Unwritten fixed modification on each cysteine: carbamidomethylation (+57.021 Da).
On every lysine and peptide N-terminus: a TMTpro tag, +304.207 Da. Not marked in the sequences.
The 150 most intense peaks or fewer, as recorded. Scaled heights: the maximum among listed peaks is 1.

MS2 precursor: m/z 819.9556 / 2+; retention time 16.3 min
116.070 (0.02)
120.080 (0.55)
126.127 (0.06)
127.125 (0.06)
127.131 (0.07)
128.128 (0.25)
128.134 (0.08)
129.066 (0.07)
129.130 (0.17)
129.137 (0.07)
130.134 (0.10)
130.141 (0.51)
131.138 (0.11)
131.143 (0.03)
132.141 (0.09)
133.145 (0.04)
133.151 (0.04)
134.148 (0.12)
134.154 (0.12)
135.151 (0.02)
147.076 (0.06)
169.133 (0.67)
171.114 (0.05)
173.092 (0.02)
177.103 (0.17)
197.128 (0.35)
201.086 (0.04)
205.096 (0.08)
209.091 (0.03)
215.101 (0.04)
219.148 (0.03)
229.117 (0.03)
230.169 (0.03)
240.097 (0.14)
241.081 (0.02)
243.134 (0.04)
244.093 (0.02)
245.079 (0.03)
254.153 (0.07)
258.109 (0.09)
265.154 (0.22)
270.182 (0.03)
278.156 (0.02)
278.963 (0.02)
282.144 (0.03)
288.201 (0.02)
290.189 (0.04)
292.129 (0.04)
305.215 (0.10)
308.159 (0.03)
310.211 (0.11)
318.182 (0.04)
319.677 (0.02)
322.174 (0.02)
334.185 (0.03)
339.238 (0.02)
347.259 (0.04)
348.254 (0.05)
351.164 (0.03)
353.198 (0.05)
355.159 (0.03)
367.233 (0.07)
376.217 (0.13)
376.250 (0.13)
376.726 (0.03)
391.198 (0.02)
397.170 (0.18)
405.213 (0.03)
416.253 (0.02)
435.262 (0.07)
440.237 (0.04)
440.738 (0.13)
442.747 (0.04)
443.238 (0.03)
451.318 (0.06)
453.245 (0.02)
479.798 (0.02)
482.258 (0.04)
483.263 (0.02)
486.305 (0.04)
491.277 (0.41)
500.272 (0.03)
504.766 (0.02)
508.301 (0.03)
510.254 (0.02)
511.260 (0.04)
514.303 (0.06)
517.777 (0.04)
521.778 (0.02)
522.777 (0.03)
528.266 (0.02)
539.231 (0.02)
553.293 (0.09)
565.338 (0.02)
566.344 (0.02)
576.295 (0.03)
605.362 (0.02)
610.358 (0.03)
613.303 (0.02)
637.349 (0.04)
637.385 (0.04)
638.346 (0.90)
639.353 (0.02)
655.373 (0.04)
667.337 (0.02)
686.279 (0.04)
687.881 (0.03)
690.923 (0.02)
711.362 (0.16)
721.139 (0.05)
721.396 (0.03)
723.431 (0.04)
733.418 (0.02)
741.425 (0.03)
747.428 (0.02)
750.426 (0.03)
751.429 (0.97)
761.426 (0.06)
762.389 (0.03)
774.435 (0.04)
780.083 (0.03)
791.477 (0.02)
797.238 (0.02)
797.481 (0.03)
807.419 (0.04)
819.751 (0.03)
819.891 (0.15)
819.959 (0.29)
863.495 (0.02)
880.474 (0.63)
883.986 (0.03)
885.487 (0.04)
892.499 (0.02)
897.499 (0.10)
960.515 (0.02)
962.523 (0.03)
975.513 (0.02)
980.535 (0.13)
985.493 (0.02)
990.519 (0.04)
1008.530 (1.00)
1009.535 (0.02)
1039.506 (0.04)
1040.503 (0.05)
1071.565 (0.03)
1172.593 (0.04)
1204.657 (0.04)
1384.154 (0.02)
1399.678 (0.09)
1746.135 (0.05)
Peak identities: 265.15 (y2), 322.17 (y3), 435.26 (y4), 376.25 (b1), 491.28 (b2), 638.35 (b3), 751.43 (b4), 880.47 (b5), 1008.53 (b6), 1204.66 (b8), 733.42 (b4-H2O), 990.52 (b6-H2O), 348.25 (a1), 723.43 (a4), 980.54 (a6), 819.96 (precursor++), 169.13 (internal-PV-CO), 171.11 (internal-LG), 177.10 (internal-GF-CO), 197.13 (internal-PV), 205.10 (internal-GF), 240.10 (internal-EQ-H2O), 243.13 (internal-LE), 258.11 (internal-EQ), 270.18 (internal-VLG), 310.21 (internal-PVL), 318.18 (internal-LGF), 355.16 (internal-EQP), 367.23 (internal-PVLG), 514.30 (internal-PVLGF), 120.08 (imm F), 305.22 (tag ion), 126.13 (reporter), 127.13 (reporter), 127.13 (reporter), 128.13 (reporter), 128.13 (reporter), 129.13 (reporter), 129.14 (reporter), 130.13 (reporter), 130.14 (reporter), 131.14 (reporter), 131.14 (reporter), 132.14 (reporter), 133.15 (reporter), 133.15 (reporter), 134.15 (reporter), 134.15 (reporter), 135.15 (reporter), 639.35 (b3 isotope), 1009.54 (b6 isotope)
Top hit: ADFLEQPVLGFV
Assignment confidence: 99%
Mods: only the fixed ones; Calculated mass: 1637.8989 Da; Mass error: -1.4 ppm; Matched intensity: 71%; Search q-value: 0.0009; From protein: Band 3 anion transport protein (SLC4A1, P02730); Residues: 234-245; Taxon: Homo sapiens; Observed mass: 1637.897 Da; Peptide ends: one end was not made by the enzyme

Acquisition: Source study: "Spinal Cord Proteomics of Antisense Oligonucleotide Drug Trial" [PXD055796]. Derived from Homo sapiens. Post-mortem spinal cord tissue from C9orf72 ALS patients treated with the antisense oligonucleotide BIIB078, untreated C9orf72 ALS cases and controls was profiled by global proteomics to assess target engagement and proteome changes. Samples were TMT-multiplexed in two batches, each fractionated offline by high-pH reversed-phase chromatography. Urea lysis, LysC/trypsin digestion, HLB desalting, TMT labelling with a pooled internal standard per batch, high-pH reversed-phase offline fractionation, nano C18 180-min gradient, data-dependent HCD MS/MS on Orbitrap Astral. Conditions of this sample: run type: fraction series; material: spinal cord tissue; extract: high-pH reversed-phase peptide fraction; fraction: 87. Protease for the digest: trypsin. The mass spectrometer used was Orbitrap Astral, with HCD as the fragmentation method.